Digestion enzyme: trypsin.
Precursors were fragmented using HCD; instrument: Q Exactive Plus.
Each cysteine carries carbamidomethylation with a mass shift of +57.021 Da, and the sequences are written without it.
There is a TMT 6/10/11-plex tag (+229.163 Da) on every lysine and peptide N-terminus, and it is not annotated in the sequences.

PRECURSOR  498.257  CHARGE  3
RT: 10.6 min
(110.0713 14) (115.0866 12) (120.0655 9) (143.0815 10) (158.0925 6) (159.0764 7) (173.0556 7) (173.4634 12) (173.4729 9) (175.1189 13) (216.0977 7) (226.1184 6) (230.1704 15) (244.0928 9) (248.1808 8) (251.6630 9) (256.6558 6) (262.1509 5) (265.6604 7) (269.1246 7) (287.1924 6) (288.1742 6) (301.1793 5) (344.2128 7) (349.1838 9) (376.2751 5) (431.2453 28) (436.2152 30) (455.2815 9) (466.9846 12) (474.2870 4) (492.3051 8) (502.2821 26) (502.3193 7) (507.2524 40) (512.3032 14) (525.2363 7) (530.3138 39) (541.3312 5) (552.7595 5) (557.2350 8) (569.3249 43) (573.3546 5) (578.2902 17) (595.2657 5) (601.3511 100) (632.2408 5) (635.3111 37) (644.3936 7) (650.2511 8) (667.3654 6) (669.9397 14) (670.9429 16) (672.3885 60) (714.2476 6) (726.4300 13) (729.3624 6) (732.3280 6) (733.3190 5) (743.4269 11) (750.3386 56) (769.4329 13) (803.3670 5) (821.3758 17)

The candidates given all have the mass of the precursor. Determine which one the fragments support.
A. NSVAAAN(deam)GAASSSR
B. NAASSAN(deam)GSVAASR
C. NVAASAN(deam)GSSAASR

Option A. Ion types: b and y; matched: 15 for A, 3 for B and 9 for C.

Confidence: very high, 99%
Peak assignments: 115.0866 is internal AA-CO, 143.0815 is internal AA, 158.0925 is y1-NH3, 159.0764 is internal AS, 173.0556 is internal N(deam)G, 175.1189 is y1, 230.1704 is intact tag, 244.0928 is internal AN(deam)G, 262.1509 is y2, 344.2128 is b1, 349.1838 is y3, 431.2453 is b2, 436.2152 is y4, 502.3193 is a3, 507.2524 is y5, 512.3032 is b3-H2O, 530.3138 is b3, 573.3546 is a4, 578.2902 is y6, 601.3511 is b4, 635.3111 is y7, 644.3936 is a5, 672.3885 is b5, 732.3280 is y8-H2O, 743.4269 is b6, 750.3386 is y8, 803.3670 is y9-H2O, 821.3758 is y9